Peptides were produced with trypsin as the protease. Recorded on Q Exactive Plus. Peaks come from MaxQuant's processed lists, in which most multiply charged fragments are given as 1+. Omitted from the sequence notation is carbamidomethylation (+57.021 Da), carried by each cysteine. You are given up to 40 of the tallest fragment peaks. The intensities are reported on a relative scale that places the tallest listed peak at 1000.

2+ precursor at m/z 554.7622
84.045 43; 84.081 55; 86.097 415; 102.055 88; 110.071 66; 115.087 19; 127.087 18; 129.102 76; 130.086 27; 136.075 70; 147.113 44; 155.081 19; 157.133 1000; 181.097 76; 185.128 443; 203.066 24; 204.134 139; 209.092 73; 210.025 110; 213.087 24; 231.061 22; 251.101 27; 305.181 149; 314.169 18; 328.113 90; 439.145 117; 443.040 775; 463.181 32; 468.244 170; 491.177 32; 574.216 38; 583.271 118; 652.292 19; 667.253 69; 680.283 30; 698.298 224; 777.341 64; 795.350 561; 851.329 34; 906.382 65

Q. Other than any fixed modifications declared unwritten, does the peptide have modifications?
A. Yes, it is modified: deamidation on N5.

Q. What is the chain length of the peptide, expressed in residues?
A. Number of residues: 10.

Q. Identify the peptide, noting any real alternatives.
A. AIEPN(deam)DYTGK
ID confidence: near certain

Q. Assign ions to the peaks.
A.
84.045 immonium E-H2O
84.081 immonium K-NH3
86.097 immonium L/I
102.055 immonium E
129.102 y1-H2O
130.086 y1-NH3
136.075 immonium Y
147.113 y1
157.133 a2
185.128 b2
203.066 int N(deam)D-CO
204.134 y2
213.087 int PN(deam)
231.061 int N(deam)D
305.181 y3
314.169 b3
328.113 int PN(deam)D
468.244 y4
491.177 int PN(deam)DY
583.271 y5
680.283 y6-H2O
698.298 y6
777.341 y7-H2O
795.350 y7
906.382 y8-H2O

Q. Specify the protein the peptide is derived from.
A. Gamma-glutamylcyclotransferase (GGCT, O75223), residues 162 to 171.

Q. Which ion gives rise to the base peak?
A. The peak at m/z 157.133 is assigned to a2, which represents the first 2 residues (AI), charge 1+, minus CO.

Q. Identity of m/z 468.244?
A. m/z 468.244, ion y4, the last 4 residues (YTGK), charge 1+.

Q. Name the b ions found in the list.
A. b2 and b3.